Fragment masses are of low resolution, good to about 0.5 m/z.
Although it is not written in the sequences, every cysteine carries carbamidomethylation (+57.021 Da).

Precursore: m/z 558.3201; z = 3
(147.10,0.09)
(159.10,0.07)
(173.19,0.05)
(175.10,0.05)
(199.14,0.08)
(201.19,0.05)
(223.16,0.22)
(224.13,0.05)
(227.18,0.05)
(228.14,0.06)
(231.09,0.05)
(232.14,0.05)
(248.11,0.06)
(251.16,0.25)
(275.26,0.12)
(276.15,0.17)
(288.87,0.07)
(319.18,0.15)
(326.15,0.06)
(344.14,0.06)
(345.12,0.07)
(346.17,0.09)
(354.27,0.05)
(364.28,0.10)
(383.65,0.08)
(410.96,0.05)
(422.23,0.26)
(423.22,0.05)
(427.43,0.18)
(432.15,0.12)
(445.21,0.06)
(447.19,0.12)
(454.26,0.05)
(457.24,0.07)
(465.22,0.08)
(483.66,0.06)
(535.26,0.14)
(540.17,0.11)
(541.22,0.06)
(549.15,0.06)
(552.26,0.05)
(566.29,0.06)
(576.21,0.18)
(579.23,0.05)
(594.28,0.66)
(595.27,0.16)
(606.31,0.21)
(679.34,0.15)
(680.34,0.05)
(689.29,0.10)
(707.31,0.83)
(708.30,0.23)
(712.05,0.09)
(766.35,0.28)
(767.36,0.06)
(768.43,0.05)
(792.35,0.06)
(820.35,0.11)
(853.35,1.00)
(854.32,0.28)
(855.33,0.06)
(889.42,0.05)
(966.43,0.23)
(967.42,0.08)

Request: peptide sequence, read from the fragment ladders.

The neutral mass calculated from the precursor m/z 558.3201 and charge 3+ is 1671.938 Da.

Stepping through the y ions from the C-terminus, beginning from water plus a proton (19.018):
y1 147.10: +128.08 = K/Q
y2 275.26: +128.16 = K/Q
y3 422.23: +146.97 = F
y4 535.26: +113.03 = L/I
y5 606.31: +71.05 = A
y6 766.35: +160.04 = C(+57.02)
y7 853.35: +87.00 = S
y8 966.43: +113.08 = L/I
Difference between MH+ and the last y ion: 706.52 = a stretch of undetermined residues

b ladder from the N-terminus, baseline proton = 1.007:
b2 251.16: +250.15 = a gap that may be H + L/I, or S + Y (this step gives no order)
b3 364.28: +113.12 = L/I
b4 465.22: +100.94 = T
b5 594.28: +129.06 = E
b6 707.31: +113.03 = L/I
b7 820.35: +113.04 = L/I

Partial sequence: {250.15}LTELLSCALF(K/Q)(K/Q). Read L as L or I.

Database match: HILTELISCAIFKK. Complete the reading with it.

250.15 = HI (calculated 250.143)
Calculated mass 1671.938 Da; observed 1671.938 Da.

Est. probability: 0.99
Peaks accounted for: 147.10: y1 | 223.16: a2 | 251.16: b2 | 275.26: y2 | 346.17: b3-H2O | 364.28: b3 | 383.65: y6 2+ | 422.23: y3 | 423.22: y3 13C | 427.43: y7 2+ | 445.21: b8-H2O 2+ | 447.19: b4-H2O | 454.26: b8 2+ | 465.22: b4 | 483.66: y8 2+ | 535.26: y4 | 540.17: y9 2+ | 566.29: a5 | 576.21: b5-H2O | 594.28: b5 | 595.27: b5 13C | 606.31: y5 | 679.34: a6 | 689.29: b6-H2O | 707.31: b6 | 708.30: b6 13C | 712.05: y12 2+ | 766.35: y6 | 767.36: y6 13C | 820.35: b7 | 853.35: y7 | 854.32: y7 13C | 889.42: b8-H2O | 966.43: y8 | 967.42: y8 13C